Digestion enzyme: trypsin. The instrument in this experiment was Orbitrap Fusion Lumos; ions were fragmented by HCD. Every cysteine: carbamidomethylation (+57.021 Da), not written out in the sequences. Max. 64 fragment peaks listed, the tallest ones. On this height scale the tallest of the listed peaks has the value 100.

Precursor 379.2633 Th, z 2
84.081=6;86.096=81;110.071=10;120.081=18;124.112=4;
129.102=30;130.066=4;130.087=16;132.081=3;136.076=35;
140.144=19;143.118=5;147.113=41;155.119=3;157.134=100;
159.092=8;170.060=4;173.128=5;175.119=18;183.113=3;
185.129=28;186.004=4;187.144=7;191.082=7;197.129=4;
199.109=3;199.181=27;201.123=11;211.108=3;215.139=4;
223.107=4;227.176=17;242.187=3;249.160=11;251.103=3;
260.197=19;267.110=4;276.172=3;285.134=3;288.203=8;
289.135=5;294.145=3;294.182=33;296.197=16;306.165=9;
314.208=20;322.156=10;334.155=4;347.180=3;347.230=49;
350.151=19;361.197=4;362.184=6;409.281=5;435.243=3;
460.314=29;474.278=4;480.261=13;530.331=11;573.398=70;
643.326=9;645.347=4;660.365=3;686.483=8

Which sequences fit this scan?
ALLLSLK
How sure: fairly confident, 85%
Not ruled out: ALLISLK [doubtful, 15%]

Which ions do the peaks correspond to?
157.134 = a2 | 86.096 = imm(L/I) | 573.398 = y5 | 347.230 = y3 | 147.113 = y1 | 129.102 = y1-H2O | 460.314 = y4 | 185.129 = b2 | 199.181 = internal LL-CO | 314.208 = internal LLS | 260.197 = y2 | 227.176 = internal LL | 130.087 = y1-NH3 | 296.197 = internal LLS-H2O | 201.123 = internal LS | 686.483 = y6 | 84.081 = imm(K-NH3) | 173.128 = internal LS-CO | 183.113 = internal LS-H2O | 242.187 = y2-H2O

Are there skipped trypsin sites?
No.

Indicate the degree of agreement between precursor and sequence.
Using the theoretical m/z of 379.2627, one obtains an error of +1.5 ppm.